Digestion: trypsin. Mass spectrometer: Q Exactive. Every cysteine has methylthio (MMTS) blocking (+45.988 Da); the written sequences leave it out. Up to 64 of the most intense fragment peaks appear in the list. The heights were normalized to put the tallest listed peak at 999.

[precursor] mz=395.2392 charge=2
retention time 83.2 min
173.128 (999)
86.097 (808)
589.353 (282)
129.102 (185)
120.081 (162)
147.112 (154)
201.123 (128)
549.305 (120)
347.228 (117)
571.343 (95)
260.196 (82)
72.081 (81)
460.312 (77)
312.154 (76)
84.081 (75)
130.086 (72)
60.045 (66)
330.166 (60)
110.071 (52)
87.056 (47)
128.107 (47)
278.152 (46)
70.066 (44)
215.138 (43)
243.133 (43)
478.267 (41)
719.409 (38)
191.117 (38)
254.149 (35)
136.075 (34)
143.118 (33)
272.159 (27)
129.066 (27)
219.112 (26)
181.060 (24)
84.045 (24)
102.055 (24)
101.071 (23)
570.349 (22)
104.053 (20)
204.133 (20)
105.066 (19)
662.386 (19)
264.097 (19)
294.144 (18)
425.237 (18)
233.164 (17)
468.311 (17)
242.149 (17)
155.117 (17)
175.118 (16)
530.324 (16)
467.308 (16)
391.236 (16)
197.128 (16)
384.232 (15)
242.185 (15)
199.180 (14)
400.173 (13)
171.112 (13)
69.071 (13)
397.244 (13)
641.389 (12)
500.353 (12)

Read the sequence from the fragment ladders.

The neutral mass is 788.464 Da for the 2+ precursor at m/z 395.2392.

Beginning at water plus a proton (19.018), read the y ions from the C-terminus:
y1 147.112: +128.094 = K
y2 260.196: +113.084 = L/I
y3 347.228: +87.032 = S
y4 460.312: +113.084 = L/I
y5 589.353: +129.041 = E
Intact peptide (MH+) less the final y ion: 200.12 = a gap that may be L/I + S, or T + V (this step gives no order)

b series (read from the N-terminus; start 1.007, a proton):
b2 201.123: +200.116 = a gap that may be L/I + S, or T + V (this step gives no order)
b3 330.166: +129.043 = E

These steps get as far as <gap 200.116>ELSLK, leaving the gaps open. Read L as L or I.

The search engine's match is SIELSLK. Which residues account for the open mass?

SI weighs 200.116, for the gap of 200.116.
Calculated mass 788.464 Da; observed 788.464 Da.

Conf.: 0.98
Assignments: 147.112 [y1], 260.196 [y2], 347.228 [y3], 460.312 [y4], 589.353 [y5], 201.123 [b2], 330.166 [b3], 129.102 [y1-H2O], 130.086 [y1-NH3], 242.185 [y2-H2O], 571.343 [y5-H2O], 312.154 [b3-H2O], 425.237 [b4-H2O], 60.045 [a1], 173.128 [a2], 215.138 [internal IE-CO], 243.133 [internal IE], 84.045 [immonium E-H2O], 84.081 [immonium K-NH3], 86.097 [immonium L/I], 102.055 [immonium E]
Likely interfering peptide: AGIASLMK/2 at m/z 395.73, with 129.066 [b2], 242.149 [b3], 278.152 [y2], 391.236 [y3], 478.267 [y4], 549.305 [y5], 662.386 [y6], 719.409 [y7]